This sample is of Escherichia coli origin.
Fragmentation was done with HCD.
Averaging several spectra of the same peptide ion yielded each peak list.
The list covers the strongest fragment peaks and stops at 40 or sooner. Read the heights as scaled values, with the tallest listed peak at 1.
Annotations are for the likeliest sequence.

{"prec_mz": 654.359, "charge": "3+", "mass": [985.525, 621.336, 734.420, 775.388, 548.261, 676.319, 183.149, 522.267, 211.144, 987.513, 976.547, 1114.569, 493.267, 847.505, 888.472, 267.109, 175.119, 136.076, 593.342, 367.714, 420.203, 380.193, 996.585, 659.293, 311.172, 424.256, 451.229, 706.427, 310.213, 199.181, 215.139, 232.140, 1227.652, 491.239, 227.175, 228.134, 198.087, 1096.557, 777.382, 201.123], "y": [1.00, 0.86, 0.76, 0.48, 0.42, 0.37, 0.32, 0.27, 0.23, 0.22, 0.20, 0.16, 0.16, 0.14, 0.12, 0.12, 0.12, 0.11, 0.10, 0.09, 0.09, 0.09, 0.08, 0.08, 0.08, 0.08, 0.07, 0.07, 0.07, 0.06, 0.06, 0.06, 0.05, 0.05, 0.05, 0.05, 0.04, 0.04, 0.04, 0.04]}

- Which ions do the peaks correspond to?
  175.119 y1 | 420.203 y4 | 491.239 y5 | 548.261 y6 | 676.319 y7 | 775.388 y8 | 888.472 y9 | 985.525 y10 | 493.267 y10++ | 1114.569 y11 | 1227.652 y12 | 267.109 b2 | 380.193 b3 | 451.229 b4 | 522.267 b5 | 621.336 b6 | 311.172 b6++ | 734.420 b7 | 367.714 b7++ | 847.505 b8 | 424.256 b8++ | 976.547 b9 | 659.293 y7-NH3 | 1096.557 y11-H2O | 593.342 a6 | 706.427 a7 | 183.149 int. PI-CO | 199.181 int. II-CO | 211.144 int. PI | 227.175 int. II | 228.134 int. VQ | 310.213 int. PIV

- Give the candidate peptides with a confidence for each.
  HEIAAVIIEPIVQGAGGMR
Confidence: 99%